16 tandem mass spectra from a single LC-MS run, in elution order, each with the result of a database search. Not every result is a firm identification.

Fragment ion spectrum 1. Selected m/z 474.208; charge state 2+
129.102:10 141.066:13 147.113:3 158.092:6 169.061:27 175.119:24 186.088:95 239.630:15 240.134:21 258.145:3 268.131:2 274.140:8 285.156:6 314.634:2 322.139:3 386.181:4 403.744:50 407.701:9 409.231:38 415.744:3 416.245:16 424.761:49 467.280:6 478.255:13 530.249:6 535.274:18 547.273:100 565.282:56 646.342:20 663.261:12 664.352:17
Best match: ANVSS(ph)PHR (confidence 0.98)
PTMs: phosphorylation on S5
Elemental formula: C35H59N14O15P
Monoisotopic mass: 946.4022 Da
Bond coverage: 4 of 7
Source protein: Proteasome inhibitor PI31 subunit (PSMF1, Q92530)
Taxon: Homo sapiens
Identified fragments:
m/z 158.09: a2
m/z 169.06: b2-NH3
m/z 175.12: y1
m/z 186.09: b2
m/z 239.63: y4-H3PO4^2
m/z 268.13: b3-NH3
m/z 285.16: b3
m/z 409.23: y3
m/z 478.26: y4-H3PO4
m/z 565.28: y5-H3PO4
m/z 663.26: y5
m/z 664.35: y6-H3PO4

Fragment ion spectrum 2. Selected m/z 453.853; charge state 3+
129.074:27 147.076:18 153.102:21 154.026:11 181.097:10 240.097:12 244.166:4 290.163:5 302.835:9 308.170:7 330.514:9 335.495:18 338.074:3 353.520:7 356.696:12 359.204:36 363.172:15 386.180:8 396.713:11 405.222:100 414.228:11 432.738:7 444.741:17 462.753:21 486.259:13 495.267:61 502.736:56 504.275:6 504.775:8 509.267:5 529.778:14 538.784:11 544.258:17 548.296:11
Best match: SST(ph)PPRQS(ph)PSR (confidence 0.55); alternatively SS(ph)TPPRQS(ph)PSR (confidence 0.15); alternatively S(ph)STPPRQS(ph)PSR (confidence 0.15); alternatively SS(ph)T(ph)PPRQSPSR (confidence 0.05)
These differ only in where the modification sits.
Source protein: Serine/arginine repetitive matrix protein 2 (SRRM2, Q9UQ35)
Taxon: Homo sapiens
Identified fragments, taking the likeliest candidate:
m/z 147.08: a2
m/z 335.50: y8^3
m/z 338.07: b3-H2O
m/z 356.70: y6-H3PO4^2
m/z 359.20: y3
m/z 405.22: y7-H3PO4^2
m/z 502.74: y8^2
m/z 544.26: y9-H3PO4^2

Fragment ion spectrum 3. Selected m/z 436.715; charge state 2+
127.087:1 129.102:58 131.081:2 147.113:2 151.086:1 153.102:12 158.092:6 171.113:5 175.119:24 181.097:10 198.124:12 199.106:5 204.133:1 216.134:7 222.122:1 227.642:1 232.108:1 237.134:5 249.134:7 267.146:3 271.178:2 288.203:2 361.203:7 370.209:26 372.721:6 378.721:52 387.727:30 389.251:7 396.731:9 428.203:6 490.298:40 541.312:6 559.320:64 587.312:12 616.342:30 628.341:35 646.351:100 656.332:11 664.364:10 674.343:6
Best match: KSS(ph)TTLR (confidence 0.98)
PTMs: phosphorylation on S3
Elemental formula: C32H62N11O15P
Monoisotopic mass: 871.4164 Da
Bond coverage: 5 of 6
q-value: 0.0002
Source protein: Serine/threonine-protein kinase D2 (PRKD2, Q9BZL6)
Taxon: Homo sapiens
Identified fragments:
m/z 158.09: y1-NH3
m/z 175.12: y1
m/z 198.12: b2-H2O
m/z 199.11: b2-NH3
m/z 216.13: b2
m/z 271.18: y2-NH3
m/z 288.20: y2
m/z 387.73: precursor-H3PO4^2
m/z 389.25: y3
m/z 428.20: precursor-NH3^2
m/z 490.30: y4
m/z 559.32: y5-H3PO4
m/z 646.35: y6-H3PO4

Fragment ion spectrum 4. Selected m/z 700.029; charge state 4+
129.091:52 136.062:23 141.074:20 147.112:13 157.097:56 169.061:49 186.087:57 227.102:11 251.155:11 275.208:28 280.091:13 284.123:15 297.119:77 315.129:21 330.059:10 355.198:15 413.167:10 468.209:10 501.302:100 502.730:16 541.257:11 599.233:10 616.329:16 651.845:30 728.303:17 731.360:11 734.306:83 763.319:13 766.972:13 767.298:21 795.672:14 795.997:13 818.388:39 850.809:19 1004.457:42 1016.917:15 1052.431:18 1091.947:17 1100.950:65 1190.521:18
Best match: EGQPSPADEKGNDS(ph)DGEGESDDPEKK (confidence 0.90)
PTMs: phosphorylation on S14
Elemental formula: C107H166N31O55P
Monoisotopic mass: 2796.0883 Da
Bond coverage: 10 of 25
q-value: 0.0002
Source protein: Vacuolar protein sorting-associated protein 4B (VPS4B, O75351)
Taxon: Homo sapiens
Identified fragments:
m/z 147.11: y1
m/z 169.06: b2-H2O
m/z 186.09: int GQ
m/z 227.10: int PE
m/z 251.16: y4^2
m/z 275.21: y2
m/z 284.12: int PAD
m/z 297.12: b3-H2O
m/z 315.13: b3
m/z 355.20: int PEK
m/z 413.17: int PADE
m/z 468.21: int PSPAD
m/z 501.30: y4
m/z 502.73: y9^2
m/z 541.26: int PADEK
m/z 616.33: y5
m/z 731.36: y6
m/z 766.97: y21^3
m/z 818.39: y7
m/z 1004.46: y9
m/z 1016.92: y19-H3PO4^2
m/z 1052.43: y20-H3PO4^2
m/z 1100.95: y21-H3PO4^2
m/z 1190.52: y11

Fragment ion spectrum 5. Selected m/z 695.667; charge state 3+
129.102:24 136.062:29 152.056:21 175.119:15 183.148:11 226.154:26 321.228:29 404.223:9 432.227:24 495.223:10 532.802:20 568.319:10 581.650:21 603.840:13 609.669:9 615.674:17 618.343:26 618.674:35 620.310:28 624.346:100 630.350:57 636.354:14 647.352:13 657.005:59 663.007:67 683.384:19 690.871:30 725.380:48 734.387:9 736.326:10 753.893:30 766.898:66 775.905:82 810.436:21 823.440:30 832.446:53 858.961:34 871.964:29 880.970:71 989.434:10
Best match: KPLT(ph)SSSAAPQRPIS(ph)TQR (confidence 0.85); alternatively KPLTS(ph)SSAAPQRPIS(ph)TQR (confidence 0.10)
These differ only in where the modification sits.
PTMs: phosphorylation on T4 and phosphorylation on S15
Elemental formula: C81H143N27O33P2
Monoisotopic mass: 2083.9817 Da
Bond coverage: 3 of 17
Source protein: Microtubule-associated protein RP/EB family member 1 (MAPRE1, Q15691)
Taxon: Homo sapiens
Identified fragments, taking the likeliest candidate:
m/z 175.12: y1
m/z 226.15: b2
m/z 321.23: b3-H2O
m/z 404.22: y3
m/z 532.80: y9-H3PO4^2
m/z 568.32: y10-H3PO4^2
m/z 603.84: b12-H3PO4^2
m/z 647.35: y12-H3PO4^2
m/z 663.01: precursor-H3PO4^3
m/z 683.38: b7-H3PO4
m/z 690.87: y13-H3PO4^2
m/z 734.39: y14-H3PO4^2

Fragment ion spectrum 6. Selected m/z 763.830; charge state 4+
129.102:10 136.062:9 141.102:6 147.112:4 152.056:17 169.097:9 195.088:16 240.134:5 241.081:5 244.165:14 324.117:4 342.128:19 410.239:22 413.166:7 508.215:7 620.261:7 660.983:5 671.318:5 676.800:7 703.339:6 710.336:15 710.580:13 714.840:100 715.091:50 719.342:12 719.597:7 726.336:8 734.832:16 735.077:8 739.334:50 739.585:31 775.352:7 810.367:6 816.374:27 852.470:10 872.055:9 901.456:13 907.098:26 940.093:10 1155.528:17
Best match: HGSEEARPQSC(cam)LVGSATGRPGGEGS(ph)PS(ph)PK (confidence 0.50); alternatively HGSEEARPQSC(cam)LVGS(ph)ATGRPGGEGSPS(ph)PK (confidence 0.25); alternatively HGSEEARPQSC(cam)LVGSAT(ph)GRPGGEGSPS(ph)PK (confidence 0.10)
These differ only in where the modification sits.
Source protein: Serine/threonine-protein kinase PAK 6 (PAK6, Q9NQU5)
Taxon: Homo sapiens
Identified fragments, taking the likeliest candidate:
m/z 129.10: y1-H2O
m/z 147.11: y1
m/z 195.09: b2
m/z 244.17: y2
m/z 410.24: y4-H3PO4
m/z 508.22: y4
m/z 620.26: b11^2
m/z 660.98: b19^3
m/z 676.80: b12^2
m/z 726.34: b13^2
m/z 739.33: precursor-H3PO4^4
m/z 739.59: precursor-H3PO4^4+i

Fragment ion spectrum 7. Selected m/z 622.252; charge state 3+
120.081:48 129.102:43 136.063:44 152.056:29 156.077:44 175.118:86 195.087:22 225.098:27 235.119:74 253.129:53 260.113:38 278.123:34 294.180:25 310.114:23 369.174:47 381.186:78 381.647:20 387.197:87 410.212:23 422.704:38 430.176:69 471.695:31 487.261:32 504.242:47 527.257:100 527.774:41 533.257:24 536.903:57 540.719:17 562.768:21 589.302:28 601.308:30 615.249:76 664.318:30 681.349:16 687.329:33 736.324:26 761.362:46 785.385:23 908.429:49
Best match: ASHGDFPLT(ph)PHAS(ph)PDR (confidence 0.99)
PTMs: phosphorylation on T9 and phosphorylation on S13
Elemental formula: C74H111N23O30P2
Monoisotopic mass: 1863.7342 Da
Bond coverage: 5 of 15
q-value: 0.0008
Source protein: Semaphorin-6B (SEMA6B, Q9H3T3)
Taxon: Homo sapiens
Identified fragments:
m/z 120.08: F immonium
m/z 175.12: y1
m/z 195.09: int HG
m/z 225.10: int SH
m/z 235.12: int PH
m/z 278.12: b3-H2O
m/z 310.11: int HGD
m/z 381.19: y7-H3PO4^2
m/z 381.65: y6^2
m/z 387.20: y3
m/z 430.18: y7^2
m/z 471.70: y8-H3PO4^2
m/z 527.26: y5-H3PO4
m/z 615.25: b6
m/z 664.32: y6-H3PO4
m/z 736.32: y13-H3PO4^2
m/z 761.36: y7-H3PO4
m/z 908.43: b9-H3PO4

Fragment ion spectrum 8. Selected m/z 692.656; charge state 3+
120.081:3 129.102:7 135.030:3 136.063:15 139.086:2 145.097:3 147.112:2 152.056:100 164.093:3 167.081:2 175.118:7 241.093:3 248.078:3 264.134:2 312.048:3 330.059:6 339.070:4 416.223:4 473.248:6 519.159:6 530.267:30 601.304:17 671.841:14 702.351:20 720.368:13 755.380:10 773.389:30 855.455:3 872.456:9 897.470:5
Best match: NGS(ph)PTPAGSLGGGAVATAGGPGSR (confidence 0.85)
PTMs: phosphorylation on S3
Elemental formula: C81H135N28O34P
Monoisotopic mass: 2074.9433 Da
Bond coverage: 9 of 23
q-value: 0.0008
Source protein: Protein FAM117B (FAM117B, Q6P1L5)
Taxon: Homo sapiens
Identified fragments:
m/z 175.12: y1
m/z 241.09: b3-H3PO4
m/z 339.07: b3
m/z 416.22: y4
m/z 473.25: y5
m/z 519.16: b5-H2O
m/z 530.27: y6
m/z 601.30: y7
m/z 702.35: y8
m/z 755.38: y9-H2O
m/z 773.39: y9
m/z 872.46: y10

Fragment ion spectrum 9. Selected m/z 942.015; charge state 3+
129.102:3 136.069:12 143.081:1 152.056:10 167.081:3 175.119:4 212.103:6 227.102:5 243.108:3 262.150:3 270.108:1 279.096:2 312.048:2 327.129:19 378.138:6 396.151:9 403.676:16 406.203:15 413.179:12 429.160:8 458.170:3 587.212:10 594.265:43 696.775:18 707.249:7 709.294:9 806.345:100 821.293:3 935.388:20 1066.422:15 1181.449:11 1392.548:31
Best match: QNST(ph)PESDYDNTPNDMEPDGMGSSR (confidence 0.45); alternatively QNS(ph)TPESDYDNTPNDMEPDGMGSSR (confidence 0.30); alternatively QNSTPES(ph)DYDNTPNDMEPDGMGSSR (confidence 0.10); alternatively QNSTPESDYDNT(ph)PNDMEPDGMGSSR (confidence 0.05)
These differ only in where the modification sits.
Source protein: ARF GTPase-activating protein GIT2 (GIT2, Q14161)
Taxon: Homo sapiens
Identified fragments, taking the likeliest candidate:
m/z 175.12: y1
m/z 212.10: int PN
m/z 227.10: int PE
m/z 243.11: b2
m/z 262.15: y2
m/z 270.11: int PDG
m/z 279.10: int DY
m/z 327.13: int PND
m/z 403.68: y8^2
m/z 406.20: y4
m/z 413.18: b4-H3PO4
m/z 429.16: int PESD
m/z 458.17: int PNDM
m/z 587.21: int PNDME
m/z 594.27: y6
m/z 696.78: y13^2
m/z 707.25: int PESDYD
m/z 709.29: y7
m/z 806.35: y8
m/z 935.39: y9
m/z 1066.42: y10
m/z 1181.45: y11
m/z 1392.55: y13

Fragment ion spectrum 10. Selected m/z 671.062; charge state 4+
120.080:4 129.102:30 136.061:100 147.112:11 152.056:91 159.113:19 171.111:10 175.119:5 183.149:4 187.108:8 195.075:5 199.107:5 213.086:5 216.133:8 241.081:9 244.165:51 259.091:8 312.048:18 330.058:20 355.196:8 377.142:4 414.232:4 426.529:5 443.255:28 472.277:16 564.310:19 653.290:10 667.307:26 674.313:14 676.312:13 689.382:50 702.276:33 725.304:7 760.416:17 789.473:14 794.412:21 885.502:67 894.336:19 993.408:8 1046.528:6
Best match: KSFSKEELMS(ph)SDLEETAGSTSIPK (confidence 0.35); alternatively KSFS(ph)KEELMSSDLEETAGSTSIPK (confidence 0.30); alternatively KSFSKEELMSS(ph)DLEETAGSTSIPK (confidence 0.15)
These differ only in where the modification sits.
Source protein: Nucleolar protein 56 (NOP56, O00567)
Taxon: Homo sapiens
Identified fragments, taking the likeliest candidate:
m/z 120.08: F immonium
m/z 129.10: y1-H2O
m/z 147.11: y1
m/z 199.11: b2-NH3
m/z 216.13: b2
m/z 244.17: y2
m/z 676.31: b12-H3PO4^2
m/z 689.38: y7
m/z 725.30: b12^2
m/z 760.42: y8

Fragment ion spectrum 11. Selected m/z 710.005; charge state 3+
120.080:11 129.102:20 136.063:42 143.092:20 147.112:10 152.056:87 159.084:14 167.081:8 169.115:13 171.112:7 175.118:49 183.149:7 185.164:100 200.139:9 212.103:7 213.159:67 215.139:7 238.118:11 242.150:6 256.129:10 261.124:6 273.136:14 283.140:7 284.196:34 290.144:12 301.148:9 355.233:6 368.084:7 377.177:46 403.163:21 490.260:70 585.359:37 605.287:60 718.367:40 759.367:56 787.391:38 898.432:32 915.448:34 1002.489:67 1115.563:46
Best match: LVAAASPSAM(ox)LSQS(ph)LDLSDR (confidence 0.60); alternatively LVAAASPSAM(ox)LS(ph)QSLDLSDR (confidence 0.35)
These differ only in where the modification sits.
Source protein: Unconventional myosin-IXb (MYO9B, Q13459)
Taxon: Homo sapiens
Identified fragments, taking the likeliest candidate:
m/z 171.11: int VA
m/z 175.12: y1
m/z 185.16: a2
m/z 213.16: b2
m/z 238.12: int ASP-H2O
m/z 242.15: int VAA
m/z 256.13: int ASP
m/z 261.12: int M(ox)L
m/z 284.20: b3
m/z 290.14: y2
m/z 301.15: int AAAS
m/z 355.23: b4
m/z 377.18: y3
m/z 403.16: int PSAM(ox)
m/z 490.26: y4
m/z 605.29: y5
m/z 718.37: y6
m/z 759.37: y14-H3PO4^2
m/z 787.39: y7-H3PO4
m/z 915.45: b10
m/z 1002.49: y9-H3PO4
m/z 1115.56: b12

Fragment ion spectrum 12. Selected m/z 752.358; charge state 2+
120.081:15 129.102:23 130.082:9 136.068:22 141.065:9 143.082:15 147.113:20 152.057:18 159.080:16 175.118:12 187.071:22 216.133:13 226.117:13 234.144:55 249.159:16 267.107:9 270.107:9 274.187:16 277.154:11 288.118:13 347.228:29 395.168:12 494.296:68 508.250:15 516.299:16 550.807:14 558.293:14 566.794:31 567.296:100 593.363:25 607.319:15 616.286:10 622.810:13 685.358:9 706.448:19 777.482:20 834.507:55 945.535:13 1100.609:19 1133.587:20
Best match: ADTSS(ph)QGALVFLSK (confidence 0.65); alternatively ADTS(ph)SQGALVFLSK (confidence 0.30)
These differ only in where the modification sits.
Source protein: FMR1-interacting protein NUFIP2 (NUFIP2, Q7Z417)
Taxon: Homo sapiens
Identified fragments, taking the likeliest candidate:
m/z 120.08: F immonium
m/z 129.10: y1-H2O
m/z 147.11: y1
m/z 187.07: b2
m/z 216.13: y2-H2O
m/z 234.14: y2
m/z 270.11: b3-H2O
m/z 288.12: b3
m/z 347.23: y3
m/z 494.30: y4
m/z 516.30: y10-H3PO4^2
m/z 593.36: y5
m/z 706.45: y6
m/z 777.48: y7
m/z 834.51: y8
m/z 945.54: y9-NH3

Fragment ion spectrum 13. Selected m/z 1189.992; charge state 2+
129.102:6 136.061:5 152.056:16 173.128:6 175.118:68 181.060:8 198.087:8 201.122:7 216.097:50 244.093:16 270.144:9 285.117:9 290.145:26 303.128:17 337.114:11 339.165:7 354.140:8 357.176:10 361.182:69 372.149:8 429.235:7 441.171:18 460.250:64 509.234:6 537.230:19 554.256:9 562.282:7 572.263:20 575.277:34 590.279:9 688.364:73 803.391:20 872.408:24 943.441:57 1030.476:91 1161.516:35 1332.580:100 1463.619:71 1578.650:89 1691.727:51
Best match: SQSSSLLDMGNMSAS(ph)DLDVADR (confidence 0.98)
PTMs: phosphorylation on S15
Elemental formula: C90H152N27O42PS2
Monoisotopic mass: 2377.9767 Da
Bond coverage: 10 of 21
Source protein: Exocyst complex component 1 (EXOC1, Q9NV70)
Taxon: Homo sapiens
Identified fragments:
m/z 173.13: int SL-CO
m/z 175.12: y1
m/z 198.09: b2-H2O
m/z 201.12: int SL
m/z 216.10: b2
m/z 285.12: b3-H2O
m/z 290.15: y2
m/z 303.13: b3
m/z 361.18: y3
m/z 372.15: b4-H2O
m/z 429.24: int SLLD
m/z 460.25: y4
m/z 562.28: a6
m/z 572.26: b6-H2O
m/z 575.28: y5
m/z 590.28: b6
m/z 688.36: y6
m/z 803.39: y7
m/z 872.41: y8-H3PO4
m/z 943.44: y9-H3PO4
m/z 1030.48: y10-H3PO4
m/z 1161.52: y11-H3PO4
m/z 1332.58: y13-H3PO4
m/z 1463.62: y14-H3PO4
m/z 1578.65: y15-H3PO4
m/z 1691.73: y16-H3PO4

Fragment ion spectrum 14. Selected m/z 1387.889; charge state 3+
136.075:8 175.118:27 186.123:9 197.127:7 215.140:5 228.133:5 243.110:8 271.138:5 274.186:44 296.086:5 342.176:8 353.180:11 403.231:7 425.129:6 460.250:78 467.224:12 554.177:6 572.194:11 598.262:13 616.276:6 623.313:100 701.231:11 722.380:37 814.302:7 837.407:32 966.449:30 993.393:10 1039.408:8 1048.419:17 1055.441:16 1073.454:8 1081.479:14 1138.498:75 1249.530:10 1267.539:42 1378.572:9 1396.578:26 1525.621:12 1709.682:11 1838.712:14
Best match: EIQNMDDNIDETYGVNVQFES(ph)DEEEGDEDVYGEVR (confidence 0.98)
PTMs: phosphorylation on S21
Elemental formula: C169H250N43O76PS
Monoisotopic mass: 4160.6478 Da
Bond coverage: 15 of 34
Source protein: U5 small nuclear ribonucleoprotein 200 kDa helicase (SNRNP200, O75643)
Taxon: Homo sapiens
Identified fragments:
m/z 136.08: Y immonium
m/z 175.12: y1
m/z 215.14: a2
m/z 228.13: int NI
m/z 243.11: int QN
m/z 271.14: int GVN
m/z 274.19: y2
m/z 342.18: int NVQ
m/z 353.18: b3-H2O
m/z 403.23: y3
m/z 460.25: y4
m/z 467.22: b4-H2O
m/z 598.26: b5-H2O
m/z 616.28: b5
m/z 623.31: y5
m/z 722.38: y6
m/z 837.41: y7
m/z 966.45: y8
m/z 993.39: y17-H3PO4^2
m/z 1055.44: b9-H2O
m/z 1073.45: b9
m/z 1081.48: y9
m/z 1138.50: y10
m/z 1249.53: y11-H2O
m/z 1267.54: y11
m/z 1378.57: y12-H2O
m/z 1396.58: y12
m/z 1525.62: y13
m/z 1709.68: y15-H3PO4
m/z 1838.71: y16-H3PO4

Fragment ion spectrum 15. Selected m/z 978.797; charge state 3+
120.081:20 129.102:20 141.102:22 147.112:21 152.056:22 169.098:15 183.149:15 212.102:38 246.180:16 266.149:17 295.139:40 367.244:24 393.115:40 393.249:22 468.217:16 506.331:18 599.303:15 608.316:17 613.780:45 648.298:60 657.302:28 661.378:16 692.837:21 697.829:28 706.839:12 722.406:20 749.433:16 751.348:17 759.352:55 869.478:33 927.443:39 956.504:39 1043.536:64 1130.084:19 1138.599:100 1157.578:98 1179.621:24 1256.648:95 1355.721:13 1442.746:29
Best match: S(ph)VPNT(ph)PLRPNQQSVVNSSFSELFVK (confidence 0.99)
PTMs: phosphorylation on S1 and phosphorylation on T5
Elemental formula: C123H198N34O45P2
Monoisotopic mass: 2933.3726 Da
Bond coverage: 13 of 24
Source protein: Thyroid receptor-interacting protein 11 (TRIP11, Q15643)
Taxon: Homo sapiens
Identified fragments:
m/z 120.08: F immonium
m/z 129.10: y1-H2O
m/z 147.11: y1
m/z 169.10: b2-H3PO4
m/z 212.10: int PN
m/z 246.18: y2
m/z 266.15: b3-H3PO4
m/z 367.24: int PLR
m/z 393.12: int PNT(ph)
m/z 393.25: y3
m/z 468.22: int PNQQ
m/z 506.33: y4
m/z 697.83: b12-H3PO4^2
m/z 722.41: y6
m/z 759.35: int PNT(ph)PLR
m/z 869.48: y7
m/z 927.44: b8-H3PO4
m/z 956.50: y8
m/z 1043.54: y9
m/z 1130.08: y20-NH3^2
m/z 1138.60: y20^2
m/z 1157.58: y10
m/z 1256.65: y11
m/z 1355.72: y12
m/z 1442.75: y13

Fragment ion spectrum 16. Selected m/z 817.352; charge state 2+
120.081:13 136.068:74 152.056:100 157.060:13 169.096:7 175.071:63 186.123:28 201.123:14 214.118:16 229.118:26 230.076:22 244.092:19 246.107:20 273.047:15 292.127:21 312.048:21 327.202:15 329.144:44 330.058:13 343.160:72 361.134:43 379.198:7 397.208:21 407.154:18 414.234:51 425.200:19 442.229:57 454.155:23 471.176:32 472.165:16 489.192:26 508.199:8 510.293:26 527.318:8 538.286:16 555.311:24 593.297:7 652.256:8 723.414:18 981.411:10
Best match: LDNVLLDTYQDASS(ph) (confidence 0.65); alternatively LDNVLLDTYQDAS(ph)S (confidence 0.30)
These differ only in where the modification sits.
Source protein: O-phosphoseryl-tRNA(Sec) selenium transferase (SEPSECS, Q9HD40)
Taxon: Homo sapiens
Identified fragments, taking the likeliest candidate:
m/z 175.07: y2-H3PO4
m/z 201.12: a2
m/z 229.12: b2
m/z 246.11: y3-H3PO4
m/z 273.05: y2
m/z 327.20: int NVL
m/z 329.14: int DNV
m/z 343.16: b3
m/z 361.13: y4-H3PO4
m/z 407.15: int YQD
m/z 414.23: a4
m/z 425.20: b4-NH3
m/z 442.23: b4
m/z 489.19: y5-H3PO4
m/z 508.20: int DTYQ
m/z 527.32: a5
m/z 538.29: b5-NH3
m/z 555.31: b5
m/z 652.26: y6-H3PO4
m/z 981.41: y9-H3PO4

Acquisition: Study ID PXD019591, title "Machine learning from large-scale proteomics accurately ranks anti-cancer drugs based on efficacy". Organism(s): Homo sapiens. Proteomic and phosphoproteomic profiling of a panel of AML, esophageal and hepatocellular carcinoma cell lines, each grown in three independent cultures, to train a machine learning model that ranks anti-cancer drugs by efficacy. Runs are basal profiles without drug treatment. Experimental condition: material: cancer cell line. Digestion: trypsin. Measured on Q Exactive Plus.